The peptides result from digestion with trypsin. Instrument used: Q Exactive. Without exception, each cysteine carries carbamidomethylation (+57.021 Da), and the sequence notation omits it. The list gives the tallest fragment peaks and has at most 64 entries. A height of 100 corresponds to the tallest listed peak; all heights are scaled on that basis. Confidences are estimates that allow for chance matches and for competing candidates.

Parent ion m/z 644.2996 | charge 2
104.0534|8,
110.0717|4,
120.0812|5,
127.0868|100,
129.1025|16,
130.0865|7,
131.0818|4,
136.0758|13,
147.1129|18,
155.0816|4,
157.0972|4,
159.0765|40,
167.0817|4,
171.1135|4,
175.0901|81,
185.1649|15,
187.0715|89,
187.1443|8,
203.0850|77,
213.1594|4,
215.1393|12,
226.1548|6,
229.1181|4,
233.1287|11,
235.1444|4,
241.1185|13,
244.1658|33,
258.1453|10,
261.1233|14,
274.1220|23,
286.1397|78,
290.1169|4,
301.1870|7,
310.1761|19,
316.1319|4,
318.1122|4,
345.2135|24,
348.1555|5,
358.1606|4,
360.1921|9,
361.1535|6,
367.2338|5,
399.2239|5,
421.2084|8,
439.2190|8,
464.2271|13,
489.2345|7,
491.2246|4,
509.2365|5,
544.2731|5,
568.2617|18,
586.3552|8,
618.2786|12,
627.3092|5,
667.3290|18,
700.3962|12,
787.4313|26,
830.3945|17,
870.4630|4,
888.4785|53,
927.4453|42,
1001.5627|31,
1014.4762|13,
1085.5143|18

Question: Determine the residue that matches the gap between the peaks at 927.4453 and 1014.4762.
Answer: The distance between the peaks is 87.0309, which fits the residue mass of serine (S), 87.0320.

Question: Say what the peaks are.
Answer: Imm-M at 104.0534, y1-H2O at 129.1025, y1-NH3 at 130.0865, Imm-Y at 136.0758, y1 at 147.1129, a2 at 175.0901, b2 at 203.0850, b3 at 274.1220, MAS internal at 290.1169, y2 at 310.1761, SPY internal at 348.1555, VEE internal at 358.1606, PYV internal at 360.1921, b4 at 361.1535, y3-H2O at 421.2084, y3 at 439.2190, y7++ at 464.2271, PYVE internal at 489.2345, y4 at 568.2617, PYVEE internal at 618.2786, y5 at 667.3290, y6 at 830.3945, y7 at 927.4453, y8 at 1014.4762, y9 at 1085.5143

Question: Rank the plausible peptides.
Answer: AMASPYVEEYK, confident, 99%
Probable co-eluting peptide: DAVITSNGALTPK, 2+, precursor 643.85. Ions: b2 at 187.0715, y2 at 244.1658, b3 at 286.1397, y3 at 345.2135, b4 at 399.2239, y6 at 586.3552, y7 at 700.3962, y8 at 787.4313, y9 at 888.4785, y10 at 1001.5627